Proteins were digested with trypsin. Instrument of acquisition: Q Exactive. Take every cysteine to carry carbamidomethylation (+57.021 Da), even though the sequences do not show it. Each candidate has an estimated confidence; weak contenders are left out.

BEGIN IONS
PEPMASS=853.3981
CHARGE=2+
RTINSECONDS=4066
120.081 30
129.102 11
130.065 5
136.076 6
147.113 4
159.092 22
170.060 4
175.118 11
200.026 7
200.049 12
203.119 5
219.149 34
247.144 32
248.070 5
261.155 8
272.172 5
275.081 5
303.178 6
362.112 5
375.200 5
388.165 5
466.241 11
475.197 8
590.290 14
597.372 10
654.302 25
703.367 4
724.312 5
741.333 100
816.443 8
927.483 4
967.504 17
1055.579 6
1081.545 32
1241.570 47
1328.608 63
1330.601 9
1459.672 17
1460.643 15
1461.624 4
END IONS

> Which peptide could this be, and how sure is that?
VFMSCNLISGMYQR (prob. 99%)

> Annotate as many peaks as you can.
y1 +R	175.118
y2 +Q	303.178
y3 +Y	466.241
y5 +GM	654.302
y6 +S	741.333
y8 +LI	967.504
y9 +N	1081.545
y10 +C	1241.570
y11 +S	1328.608
b2 +VF	247.144
y6-NH3	724.312
a2	219.149
int. SC	248.070
int. CN	275.081
int. SCN	362.112
int. CNL	388.165
int. SCNL	475.197
imm F	120.081
imm Y	136.076

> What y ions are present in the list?
y1, y2, y3, y5, y6, y8, y9, y10 and y11.

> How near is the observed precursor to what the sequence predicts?
Theoretical m/z = 853.3966, thus error = +1.8 ppm.

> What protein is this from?
Elongation factor 1-gamma (551211, A0A7M7IHB7), residues 324 to 337.